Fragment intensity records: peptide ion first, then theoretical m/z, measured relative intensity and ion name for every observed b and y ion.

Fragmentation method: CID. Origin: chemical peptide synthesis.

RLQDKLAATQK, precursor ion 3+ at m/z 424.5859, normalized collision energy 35
#1 138.089=1 <y_2^2>
#2 147.113=7 <y_1>
#3 224.132=1 <y_4^2>
#4 257.143=2 <b_4^2>
#5 259.650=1 <y_5^2>
#6 270.192=9 <b_2>
#7 275.171=2 <y_2>
#8 316.192=20 <y_6^2>
#9 321.190=3 <b_5^2>
#10 376.219=10 <y_3>
#11 377.732=45 <b_6^2>
#12 380.240=23 <y_7^2>
#13 398.251=24 <b_3>
#14 413.251=24 <b_7^2>
#15 437.753=1 <y_8^2>
#16 447.256=38 <y_4>
#17 448.769=7 <b_8^2>
#18 499.293=5 <b_9^2>
#19 513.278=49 <b_4>
#20 518.293=100 <y_5>
#21 558.325=2 <y_10^2>
#22 563.322=21 <b_10^2>
#23 631.377=35 <y_6>
#24 641.373=43 <b_5>
#25 754.457=1 <b_6>
#26 759.472=1 <y_7>
#27 825.494=1 <b_7>
#28 874.499=1 <y_8>
#29 896.531=1 <b_8>
#30 997.579=1 <b_9>

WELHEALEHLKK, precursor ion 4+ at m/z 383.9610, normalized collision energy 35
#1 130.102=5 <y_3^3>
#2 147.113=6 <y_1>
#3 194.650=1 <y_3^2>
#4 263.179=11 <y_4^2>
#5 275.208=24 <y_2>
#6 283.640=8 <b_4^2>
#7 316.129=8 <b_2>
#8 323.191=1 <y_8^3>
#9 327.700=1 <y_5^2>
#10 348.161=2 <b_5^2>
#11 368.877=12 <y_9^3>
#12 384.242=2 <y_6^2>
#13 388.292=5 <y_3>
#14 406.572=71 <y_10^3>
#15 419.761=13 <y_7^2>
#16 420.212=13 <b_10^3>
#17 440.222=1 <b_7^2>
#18 449.586=100 <y_11^3>
#19 484.282=24 <y_8^2>
#20 504.743=1 <b_8^2>
#21 525.351=3 <y_4>
#22 552.812=7 <y_9^2>
#23 566.272=4 <b_4>
#24 629.814=1 <b_10^2>
#25 654.393=1 <y_5>
#26 695.315=1 <b_5>
#27 767.477=1 <y_6>
#28 879.436=1 <b_7>

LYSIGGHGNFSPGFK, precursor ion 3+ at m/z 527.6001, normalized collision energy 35
#1 176.105=1 <y_3^2>
#2 224.631=1 <y_4^2>
#3 268.147=1 <y_5^2>
#4 277.155=11 <b_2>
#5 294.181=1 <y_2>
#6 351.203=1 <y_3>
#7 364.187=1 <b_3>
#8 393.201=1 <b_8^2>
#9 398.703=1 <y_7^2>
#10 427.214=1 <y_8^2>
#11 448.255=2 <y_4>
#12 450.222=1 <b_9^2>
#13 495.743=1 <y_9^2>
#14 523.756=1 <b_10^2>
#15 524.254=1 <y_10^2>
#16 534.292=1 <b_5>
#17 535.287=1 <y_5>
#18 552.765=11 <y_11^2>
#19 567.272=1 <b_11^2>
#20 591.314=1 <b_6>
#21 609.307=6 <y_12^2>
#22 615.799=1 <b_12^2>
#23 644.309=7 <b_13^2>
#24 652.823=100 <y_13^2>
#25 682.356=1 <y_6>
#26 717.844=1 <b_14^2>
#27 728.373=1 <b_7>
#28 734.354=6 <y_14^2>
#29 785.394=1 <b_8>
#30 796.399=1 <y_7>
#31 853.420=1 <y_8>
#32 899.437=1 <b_9>
#33 990.479=1 <y_9>
#34 1047.501=1 <y_10>
#35 1104.522=1 <y_11>
#36 1133.537=1 <b_11>

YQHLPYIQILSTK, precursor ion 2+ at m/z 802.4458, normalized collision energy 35
#1 248.160=1 <y_2>
#2 292.129=2 <b_2>
#3 335.193=2 <y_3>
#4 345.213=1 <y_6^2>
#5 401.755=1 <y_7^2>
#6 429.188=19 <b_3>
#7 448.277=3 <y_4>
#8 458.240=1 <b_7^2>
#9 483.287=2 <y_8^2>
#10 522.269=2 <b_8^2>
#11 542.272=29 <b_4>
#12 561.361=3 <y_5>
#13 578.811=2 <b_9^2>
#14 588.355=3 <y_10^2>
#15 635.353=2 <b_10^2>
#16 639.325=3 <b_5>
#17 656.885=41 <y_11^2>
#18 678.869=3 <b_11^2>
#19 689.419=30 <y_6>
#20 720.914=1 <y_12^2>
#21 915.472=1 <b_7>
#22 965.567=4 <y_8>
#23 1043.531=2 <b_8>
#24 1062.619=100 <y_9>
#25 1156.615=1 <b_9>
#26 1175.703=12 <y_10>
#27 1269.699=4 <b_10>
#28 1312.762=10 <y_11>
#29 1356.731=2 <b_11>
#30 1440.821=1 <y_12>
#31 1457.779=1 <b_12>

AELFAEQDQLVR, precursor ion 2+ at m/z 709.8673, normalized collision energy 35
#1 201.087=2 <b_2>
#2 274.187=22 <y_2>
#3 314.171=24 <b_3>
#4 379.711=1 <y_6^2>
#5 387.271=30 <y_3>
#6 444.233=1 <y_7^2>
#7 461.239=20 <b_4>
#8 479.751=2 <y_8^2>
#9 515.330=24 <y_4>
#10 532.277=24 <b_5>
#11 553.285=24 <y_9^2>
#12 609.828=89 <y_10^2>
#13 630.357=47 <y_5>
#14 661.319=28 <b_6>
#15 674.349=3 <y_11^2>
#16 758.416=58 <y_6>
#17 789.378=24 <b_7>
#18 887.458=86 <y_7>
#19 904.405=17 <b_8>
#20 958.495=100 <y_8>
#21 1032.463=20 <b_9>
#22 1105.564=51 <y_9>
#23 1145.547=30 <b_10>
#24 1218.648=8 <y_10>
#25 1244.616=61 <b_11>

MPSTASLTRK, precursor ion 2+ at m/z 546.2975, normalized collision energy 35
#1 229.101=6 <b_2>
#2 302.692=1 <y_5^2>
#3 303.214=2 <y_2>
#4 316.133=5 <b_3>
#5 338.211=2 <y_6^2>
#6 388.735=5 <y_7^2>
#7 404.262=9 <y_3>
#8 417.180=10 <b_4>
#9 432.251=28 <y_8^2>
#10 473.245=18 <b_9^2>
#11 480.777=100 <y_9^2>
#12 488.217=8 <b_5>
#13 517.346=12 <y_4>
#14 575.249=1 <b_6>
#15 604.378=29 <y_5>
#16 675.415=24 <y_6>
#17 688.333=2 <b_7>
#18 776.462=18 <y_7>
#19 789.381=1 <b_8>
#20 863.495=29 <y_8>
#21 945.482=11 <b_9>
#22 960.547=19 <y_9>

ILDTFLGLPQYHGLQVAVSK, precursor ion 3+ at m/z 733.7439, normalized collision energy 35
#1 227.175=2 <b_2>
#2 234.145=1 <y_2>
#3 316.192=1 <y_6^2>
#4 333.213=1 <y_3>
#5 342.202=2 <b_3>
#6 372.734=1 <y_7^2>
#7 401.245=1 <y_8^2>
#8 404.250=1 <y_4>
#9 443.250=4 <b_4>
#10 469.775=1 <y_9^2>
#11 503.319=1 <y_5>
#12 551.306=1 <y_10^2>
#13 590.318=16 <b_5>
#14 615.336=1 <y_11^2>
#15 631.377=1 <y_6>
#16 663.862=38 <y_12^2>
#17 703.403=17 <b_6>
#18 720.404=7 <y_13^2>
#19 744.461=1 <y_7>
#20 748.915=93 <y_14^2>
#21 760.424=4 <b_7>
#22 784.927=1 <b_14^2>
#23 801.483=2 <y_8>
#24 805.457=85 <y_15^2>
#25 873.508=9 <b_8>
#26 878.991=30 <y_16^2>
#27 898.491=1 <b_16^2>
#28 929.515=19 <y_17^2>
#29 934.009=1 <b_17^2>
#30 938.542=2 <y_9>
#31 970.561=1 <b_9>
#32 983.543=1 <b_18^2>
#33 987.028=100 <y_18^2>
#34 1027.059=1 <b_19^2>
#35 1043.570=9 <y_19^2>
#36 1098.619=1 <b_10>
#37 1101.605=1 <y_10>
#38 1229.664=1 <y_11>
#39 1261.683=1 <b_11>
#40 1326.716=1 <y_12>
#41 1439.801=1 <y_13>
#42 1496.822=1 <y_14>
#43 1609.906=1 <y_15>

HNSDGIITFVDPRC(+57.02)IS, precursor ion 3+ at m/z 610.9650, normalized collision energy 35
#1 170.074=1 <b_3^2>
#2 219.134=2 <y_2>
#3 252.109=1 <b_2>
#4 256.098=1 <b_5^2>
#5 268.136=2 <y_4^2>
#6 316.663=6 <y_5^2>
#7 339.141=1 <b_3>
#8 369.182=6 <b_7^2>
#9 374.176=3 <y_6^2>
#10 379.165=3 <y_3>
#11 419.706=17 <b_8^2>
#12 423.711=8 <y_7^2>
#13 454.168=2 <b_4>
#14 493.241=30 <b_9^2>
#15 497.245=16 <y_8^2>
#16 511.190=6 <b_5>
#17 535.266=7 <y_4>
#18 542.775=100 <b_10^2>
#19 547.769=23 <y_9^2>
#20 600.288=12 <b_11^2>
#21 604.311=2 <y_10^2>
#22 624.274=10 <b_6>
#23 632.318=36 <y_5>
#24 648.815=3 <b_12^2>
#25 726.865=5 <b_13^2>
#26 737.358=20 <b_7>
#27 747.345=61 <y_6>
#28 790.393=3 <y_14^2>
#29 806.880=60 <b_14^2>
#30 838.405=11 <b_8>
#31 846.414=26 <y_7>
#32 847.414=18 <y_15^2>
#33 863.422=47 <b_15^2>
#34 985.474=12 <b_9>
#35 993.482=8 <y_8>
#36 1084.542=3 <b_10>
#37 1094.530=2 <y_9>
#38 1199.569=2 <b_11>
#39 1207.614=1 <y_10>

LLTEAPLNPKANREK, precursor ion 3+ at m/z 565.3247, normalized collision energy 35
#1 227.175=10 <b_2>
#2 273.653=1 <y_4^2>
#3 276.155=1 <y_2>
#4 309.172=1 <y_5^2>
#5 328.223=3 <b_3>
#6 373.219=1 <y_6^2>
#7 421.746=3 <y_7^2>
#8 432.257=1 <y_3>
#9 457.266=2 <b_4>
#10 478.767=2 <y_8^2>
#11 528.303=5 <b_5>
#12 535.309=1 <y_9^2>
#13 539.319=1 <b_10^2>
#14 546.299=4 <y_4>
#15 583.836=24 <y_10^2>
#16 617.337=1 <y_5>
#17 619.354=27 <y_11^2>
#18 625.356=1 <b_6>
#19 683.875=16 <y_12^2>
#20 709.909=1 <b_13^2>
#21 734.399=100 <y_13^2>
#22 738.440=1 <b_7>
#23 745.432=1 <y_6>
#24 774.431=4 <b_14^2>
#25 790.941=2 <y_14^2>
#26 842.484=1 <y_7>
#27 852.483=1 <b_8>
#28 956.527=1 <y_8>
#29 1069.611=1 <y_9>
#30 1166.664=1 <y_10>

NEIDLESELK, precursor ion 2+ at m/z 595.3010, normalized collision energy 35
#1 244.093=32 <b_2>
#2 260.197=3 <y_2>
#3 357.177=32 <b_3>
#4 389.239=3 <y_3>
#5 417.216=1 <y_7^2>
#6 472.204=8 <b_4>
#7 473.758=3 <y_8^2>
#8 476.271=15 <y_4>
#9 538.280=2 <y_9^2>
#10 585.288=6 <b_5>
#11 605.314=15 <y_5>
#12 714.330=5 <b_6>
#13 718.398=12 <y_6>
#14 801.362=2 <b_7>
#15 833.425=80 <y_7>
#16 930.405=3 <b_8>
#17 946.509=100 <y_8>
#18 1043.489=5 <b_9>
#19 1075.552=1 <y_9>

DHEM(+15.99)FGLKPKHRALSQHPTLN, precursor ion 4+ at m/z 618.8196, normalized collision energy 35
#1 246.145=7 <y_2>
#2 253.093=9 <b_2>
#3 265.089=1 <b_4^2>
#4 325.485=1 <b_8^3>
#5 338.623=1 <b_5^2>
#6 347.193=1 <y_3>
#7 355.185=1 <y_6^2>
#8 367.134=1 <b_6^2>
#9 379.544=1 <y_10^3>
#10 382.136=3 <b_3>
#11 398.701=1 <y_7^2>
#12 400.534=1 <b_10^3>
#13 425.230=1 <y_11^3>
#14 444.245=19 <y_4>
#15 446.220=2 <b_11^3>
#16 455.243=1 <y_8^2>
#17 487.724=1 <b_8^2>
#18 498.254=2 <b_12^3>
#19 500.279=5 <y_13^3>
#20 521.933=3 <b_13^3>
#21 529.171=5 <b_4>
#22 536.250=5 <b_9^2>
#23 542.978=6 <y_14^3>
#24 559.628=5 <b_14^3>
#25 580.672=9 <y_15^3>
#26 581.304=100 <y_5>
#27 588.638=6 <b_15^3>
#28 600.298=8 <b_10^2>
#29 631.325=5 <b_16^3>
#30 637.342=3 <y_11^2>
#31 648.702=2 <y_17^3>
#32 676.240=14 <b_5>
#33 677.011=84 <b_17^3>
#34 701.389=1 <y_12^2>
#35 709.362=4 <b_18^3>
#36 709.363=4 <y_6>
#37 733.261=5 <b_6>
#38 743.044=28 <b_19^3>
#39 746.878=5 <b_12^2>
#40 749.916=24 <y_13^2>
#41 780.739=21 <b_20^3>
#42 782.396=4 <b_13^2>
#43 786.415=3 <y_20^3>
#44 796.395=3 <y_7>
#45 813.963=3 <y_14^2>
#46 838.938=1 <b_14^2>
#47 846.345=8 <b_7>
#48 870.505=1 <y_15^2>
#49 882.454=1 <b_15^2>
#50 909.479=1 <y_8>
#51 946.483=7 <b_16^2>
#52 972.550=1 <y_17^2>
#53 974.440=2 <b_8>
#54 980.516=1 <y_9>
#55 1015.013=2 <b_17^2>
#56 1046.068=1 <y_18^2>
#57 1063.539=1 <b_18^2>
#58 1071.493=1 <b_9>
#59 1114.063=1 <b_19^2>
#60 1136.617=1 <y_10>
#61 1199.588=1 <b_10>
#62 1273.676=1 <y_11>
#63 1401.771=1 <y_12>

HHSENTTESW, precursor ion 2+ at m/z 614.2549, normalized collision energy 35
#1 205.097=21 <y_1>
#2 275.125=6 <b_2>
#3 292.129=53 <y_2>
#4 303.125=1 <b_5^2>
#5 353.649=1 <b_6^2>
#6 362.157=1 <b_3>
#7 404.173=4 <b_7^2>
#8 421.172=4 <y_3>
#9 468.694=15 <b_8^2>
#10 491.200=5 <b_4>
#11 512.210=58 <b_9^2>
#12 522.219=9 <y_4>
#13 545.725=1 <y_9^2>
#14 605.243=100 <b_5>
#15 623.267=1 <y_5>
#16 706.290=13 <b_6>
#17 737.310=2 <y_6>
#18 807.338=14 <b_7>
#19 866.353=1 <y_7>
#20 936.381=74 <b_8>
#21 953.385=3 <y_8>
#22 1023.413=35 <b_9>
#23 1090.444=1 <y_9>